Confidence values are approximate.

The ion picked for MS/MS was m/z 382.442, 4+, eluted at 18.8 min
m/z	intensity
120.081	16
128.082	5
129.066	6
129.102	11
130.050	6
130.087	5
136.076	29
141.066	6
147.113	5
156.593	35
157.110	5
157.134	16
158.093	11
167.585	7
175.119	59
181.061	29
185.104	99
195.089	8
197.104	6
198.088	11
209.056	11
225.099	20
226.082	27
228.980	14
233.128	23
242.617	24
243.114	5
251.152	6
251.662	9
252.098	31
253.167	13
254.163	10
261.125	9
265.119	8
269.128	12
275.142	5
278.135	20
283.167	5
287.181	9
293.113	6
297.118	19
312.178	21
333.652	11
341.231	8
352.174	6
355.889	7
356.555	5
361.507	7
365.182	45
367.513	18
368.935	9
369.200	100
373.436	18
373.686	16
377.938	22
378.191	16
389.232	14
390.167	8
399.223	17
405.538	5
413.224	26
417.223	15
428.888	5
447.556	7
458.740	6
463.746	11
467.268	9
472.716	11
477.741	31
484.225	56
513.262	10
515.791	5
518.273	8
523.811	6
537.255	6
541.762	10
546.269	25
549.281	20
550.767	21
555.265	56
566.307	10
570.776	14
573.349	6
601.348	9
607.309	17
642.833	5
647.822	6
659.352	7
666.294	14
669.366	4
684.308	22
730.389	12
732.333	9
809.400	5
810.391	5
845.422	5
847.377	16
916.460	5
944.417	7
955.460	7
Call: QNAIRPYEADGHR
Posterior probability: 99%
Modified residues: none
Elemental formula: C64H99N23O21
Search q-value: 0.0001
Identified fragments:
m/z 136.076: imm Y
m/z 156.593: y2++
m/z 157.110: y1-H2O
m/z 158.093: y1-NH3
m/z 175.119: y1
m/z 185.104: y3++
m/z 195.089: int(GH)
m/z 225.099: b2-H2O
m/z 226.082: b2-NH3
m/z 233.128: int(PY-CO)
m/z 242.617: y4++
m/z 254.163: int(RP)
m/z 261.125: int(PY)
m/z 265.119: int(YE-CO)
m/z 269.128: y5-H2O++
m/z 278.135: y5++
m/z 283.167: b5-H2O++
m/z 293.113: int(YE)
m/z 297.118: b3-NH3
m/z 312.178: y2
m/z 333.652: y6-H2O++
m/z 341.231: int(AIR)
m/z 352.174: y3-NH3
m/z 367.513: y9+++
m/z 369.200: y3
m/z 377.938: prec-H2O++++
m/z 378.191: prec-NH3++++
m/z 390.167: int(PYE)
m/z 413.224: b7-H2O++
m/z 417.223: int(RPY)
m/z 428.888: y11+++
m/z 472.716: y8++
m/z 477.741: b8-H2O++
m/z 484.225: y4
m/z 513.262: b9-H2O++
m/z 537.255: y5-H2O
m/z 541.762: y9-H2O++
m/z 546.269: int(RPYE)
m/z 550.767: y9++
m/z 555.265: y5
m/z 566.307: b5-NH3
m/z 570.776: b10-H2O++
m/z 607.309: y10++
m/z 642.833: y11++
m/z 666.294: y6-H2O
m/z 684.308: y6
m/z 847.377: y7
m/z 944.417: y8
m/z 955.460: b8-NH3

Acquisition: Recorded for this sample: organism: Metallosphaera javensis; material: whole cells; treatment: none (host monoculture). Digestion enzyme: trypsin. Instrument used: Orbitrap Exploris 480. Fragmentation used: HCD.